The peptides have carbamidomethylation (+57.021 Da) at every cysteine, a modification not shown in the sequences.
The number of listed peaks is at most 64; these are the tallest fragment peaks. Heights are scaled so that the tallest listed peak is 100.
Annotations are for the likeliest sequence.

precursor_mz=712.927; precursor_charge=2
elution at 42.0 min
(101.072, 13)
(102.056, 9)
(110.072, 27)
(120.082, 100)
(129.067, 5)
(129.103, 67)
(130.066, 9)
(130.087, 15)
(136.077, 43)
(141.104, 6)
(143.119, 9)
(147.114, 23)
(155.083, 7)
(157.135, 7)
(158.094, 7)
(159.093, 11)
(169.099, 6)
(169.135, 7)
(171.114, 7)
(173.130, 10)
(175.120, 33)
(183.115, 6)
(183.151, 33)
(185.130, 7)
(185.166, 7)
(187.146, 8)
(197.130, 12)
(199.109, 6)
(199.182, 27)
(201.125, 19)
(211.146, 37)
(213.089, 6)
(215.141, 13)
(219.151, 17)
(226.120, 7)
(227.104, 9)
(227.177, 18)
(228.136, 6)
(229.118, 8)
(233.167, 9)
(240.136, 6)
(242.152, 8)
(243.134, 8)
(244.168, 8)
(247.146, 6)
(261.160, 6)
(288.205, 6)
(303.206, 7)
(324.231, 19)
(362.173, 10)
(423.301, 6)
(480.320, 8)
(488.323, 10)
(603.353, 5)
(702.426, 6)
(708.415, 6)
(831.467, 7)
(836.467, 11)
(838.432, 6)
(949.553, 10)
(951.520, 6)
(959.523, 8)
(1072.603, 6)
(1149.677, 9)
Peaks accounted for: 120.082 -> imm. F, 175.120 -> y1, 101.072 -> imm. Q, 836.467 -> y7, 949.553 -> y8, 1149.677 -> y10, 158.094 -> y1-NH3, 708.415 -> y6
Best candidate: KFSLLQTLATFR
Confidence in the match: 90%
Formula: C67H109N17O17
Matched intensity: 22%
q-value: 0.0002
From protein: PHEX protein (Phex, O35812)
Location: 184-195
Residues the ladder does not order: K1-F2, S3-L4, T7-F11

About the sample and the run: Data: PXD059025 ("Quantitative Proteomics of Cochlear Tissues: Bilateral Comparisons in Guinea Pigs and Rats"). Organisms in this study: Rattus norvegicus and Cavia porcellus. Whole cochlear tissue from healthy guinea pigs and rats was profiled by label-free proteomics to build a cochlear proteome for each species and to compare protein expression between left and right ears. Proteins were separated by SDS-PAGE and gel slices analysed separately; only a subset of gel-slice runs from one animal per species is present here. The sample: run type: fraction series; material: cochlea (whole tissue); health: healthy; extract: SDS-PAGE in-gel trypsin digest; fraction: gel slice 2. Proteins were subjected to digestion with trypsin. Which instrument and fragmentation? Q Exactive and HCD.